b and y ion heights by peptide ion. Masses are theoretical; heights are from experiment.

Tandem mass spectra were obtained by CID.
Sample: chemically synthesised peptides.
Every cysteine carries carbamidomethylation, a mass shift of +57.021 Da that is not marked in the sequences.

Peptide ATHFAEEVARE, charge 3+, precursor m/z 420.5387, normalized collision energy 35
• (148.06) 300 y1
• (237.64) 1500 y4^2
• (264.63) 200 b5^2
• (302.16) 400 y5^2
• (304.16) 1100 y2
• (329.15) 2100 b6^2
• (366.68) 200 y6^2
• (375.20) 10000 y3
• (393.67) 3301 b7^2
• (402.20) 200 y7^2
• (443.21) 2400 b8^2
• (457.22) 200 b4
• (474.27) 4500 y4
• (475.73) 1100 y8^2
• (478.73) 300 b9^2
• (528.26) 800 b5
• (544.26) 200 y9^2
• (556.78) 1400 b10^2
• (603.31) 1899 y5
• (657.30) 1500 b6
• (786.34) 2300 b7

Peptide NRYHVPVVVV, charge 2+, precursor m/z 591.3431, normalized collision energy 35
• (217.15) 200 y2
• (316.22) 100 y3
• (335.67) 100 b5^2
• (384.20) 300 b6^2
• (434.21) 2400 b3
• (483.27) 10000 b8^2
• (512.34) 2000 y5
• (532.80) 9800 b9^2
• (571.27) 400 b4
• (611.41) 200 y6
• (670.34) 4399 b5
• (866.46) 600 b7
• (965.53) 800 b8

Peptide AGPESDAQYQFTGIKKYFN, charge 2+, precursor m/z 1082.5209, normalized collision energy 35
• (355.16) 300 b4
• (442.19) 200 b5
• (443.19) 200 y3
• (557.22) 1700 b6
• (571.29) 2000 y4
• (628.26) 1300 b7
• (699.38) 3101 y5
• (704.87) 200 y11^2
• (756.32) 1700 b8
• (797.38) 500 b15^2
• (804.41) 1899 y13^2
• (812.47) 600 y6
• (861.43) 900 b16^2
• (861.93) 1100 y14^2
• (869.49) 2700 y7
• (905.44) 3101 y15^2
• (919.38) 2300 b9
• (942.96) 3899 b17^2
• (969.97) 200 y16^2
• (970.54) 2500 y8
• (1016.49) 10000 b18^2
• (1018.49) 5200 y17^2
• (1047.00) 1000 y18^2
• (1047.44) 2400 b10
• (1117.60) 2600 y9
• (1194.51) 1700 b11
• (1245.66) 1200 y10
• (1295.55) 1200 b12
• (1352.58) 600 b13
• (1408.73) 3401 y11
• (1465.66) 3201 b14
• (1536.78) 1000 y12
• (1593.75) 1100 b15
• (1607.82) 3999 y13
• (1721.85) 900 b16
• (1722.85) 1100 y14
• (1809.88) 600 y15

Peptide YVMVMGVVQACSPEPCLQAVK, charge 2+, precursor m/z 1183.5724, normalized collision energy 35
• (394.18) 200 b3
• (445.28) 500 y4
• (493.25) 500 b4
• (558.36) 500 y5
• (624.29) 600 b5
• (681.31) 1100 b6
• (718.39) 200 y6
• (780.38) 4099 b7
• (793.89) 100 y14^2
• (815.44) 7900 y7
• (871.93) 300 y16^2
• (879.45) 3101 b8
• (937.45) 800 y17^2
• (944.49) 400 y8
• (986.99) 500 y18^2
• (1007.51) 2300 b9
• (1041.54) 9600 y9
• (1052.51) 800 y19^2
• (1078.54) 5801 b10
• (1128.57) 10000 y10
• (1238.57) 3601 b11
• (1288.60) 8501 y11
• (1325.61) 3899 b12
• (1359.64) 8398 y12
• (1422.66) 100 b13
• (1487.70) 6201 y13
• (1551.70) 4600 b14
• (1586.77) 6201 y14
• (1685.83) 600 y15
• (1742.86) 2300 y16
• (1808.78) 200 b16
• (1873.90) 900 y17
• (1921.87) 700 b17

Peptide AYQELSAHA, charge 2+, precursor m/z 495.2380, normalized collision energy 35
• (227.11) 1100 y2
• (235.11) 3101 b2
• (249.64) 100 y5^2
• (298.15) 2000 y3
• (314.16) 100 y6^2
• (363.17) 2900 b3
• (378.19) 10000 y7^2
• (385.18) 8301 y4
• (450.71) 6201 b8^2
• (459.72) 1500 y8^2
• (605.29) 5898 b5
• (627.31) 8198 y6
• (692.33) 1801 b6
• (755.37) 8398 y7
• (763.36) 300 b7

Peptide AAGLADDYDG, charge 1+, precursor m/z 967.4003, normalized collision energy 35
• (313.19) 200 b4
• (384.22) 500 b5
• (499.25) 1100 b6
• (584.18) 400 y5
• (614.28) 2800 b7
• (655.22) 1500 y6
• (768.30) 900 y7
• (777.34) 7900 b8
• (825.33) 3899 y8
• (892.37) 10000 b9
• (896.36) 200 y9

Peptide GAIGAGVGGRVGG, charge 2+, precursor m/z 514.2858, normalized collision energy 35
• (232.13) 400 y3
• (242.15) 300 b3
• (299.17) 400 b4
• (329.69) 100 y8^2
• (370.21) 1899 b5
• (388.23) 400 y4
• (393.71) 400 y10^2
• (398.72) 1500 b10^2
• (427.23) 1200 b6
• (445.25) 2600 y5
• (448.26) 3601 b11^2
• (450.26) 1600 y11^2
• (476.77) 2400 b12^2
• (485.78) 800 y12^2
• (502.27) 10000 y6
• (526.30) 1600 b7
• (583.32) 1000 b8
• (601.34) 2100 y7
• (640.34) 300 b9
• (658.36) 6099 y8
• (729.40) 1000 y9
• (786.42) 2300 y10
• (796.44) 1500 b10
• (895.51) 400 b11